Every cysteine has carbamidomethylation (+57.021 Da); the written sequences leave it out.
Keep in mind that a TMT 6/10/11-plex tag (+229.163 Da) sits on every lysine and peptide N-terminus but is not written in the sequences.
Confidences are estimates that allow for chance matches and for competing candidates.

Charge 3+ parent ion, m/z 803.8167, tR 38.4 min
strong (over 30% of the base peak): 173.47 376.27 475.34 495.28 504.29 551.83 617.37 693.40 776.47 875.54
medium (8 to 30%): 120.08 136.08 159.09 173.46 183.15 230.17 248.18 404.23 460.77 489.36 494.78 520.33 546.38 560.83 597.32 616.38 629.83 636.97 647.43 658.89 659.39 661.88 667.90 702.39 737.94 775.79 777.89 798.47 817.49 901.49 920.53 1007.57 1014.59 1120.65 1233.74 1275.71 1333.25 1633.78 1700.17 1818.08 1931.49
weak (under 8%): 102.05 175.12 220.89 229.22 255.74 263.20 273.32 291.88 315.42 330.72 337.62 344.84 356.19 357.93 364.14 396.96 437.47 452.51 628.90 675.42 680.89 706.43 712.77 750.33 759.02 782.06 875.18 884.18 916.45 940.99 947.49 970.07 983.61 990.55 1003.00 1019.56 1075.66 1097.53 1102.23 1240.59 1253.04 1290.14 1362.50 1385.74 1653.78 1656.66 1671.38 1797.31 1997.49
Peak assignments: imm(E) (102.05); intact tag (230.17); y1 (376.27); b5^2 (404.23); b6^2 (460.77); y2 (475.34); b7-H2O^2 (495.28); b7^2 (504.29); y3 (546.38); b8-H2O^2 (551.83); b8^2 (560.83); b3 (597.32); b9^2 (617.37); y4 (647.43); b10-H2O^2 (658.89); b10-H2O^2 M+1 (659.39); b10^2 (667.90); y5 (776.47); b13^2 (817.49); y6 (875.54); b6 (920.53); b7 (1007.57); y8 (1075.66); b8 (1120.65); b9 (1233.74)
Sequences that fit:
  THEPLLSILTSIVETAVK: 0.99
Modified residues: only the fixed ones; Theoretical neutral mass: 2408.4296 Da; Explained intensity: 47%; Taxon: Chaetomium thermophilum; Stretches of unproven order: T1-E3, P4-L5, S11-I12

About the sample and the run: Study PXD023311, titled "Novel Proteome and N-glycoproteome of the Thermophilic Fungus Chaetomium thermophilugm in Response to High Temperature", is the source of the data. Organism of origin: Thermochaetoides thermophila. Experimental condition: strain: CGMCC 3.17990; material: mycelium; medium: CCM medium; time: 3 days growth; temperature: 30, 50 and 55 °C mixed in one TMT set; fraction: 9. Proteins were digested with trypsin. For these measurements the instrument was Q Exactive Plus and fragmentation was done by HCD.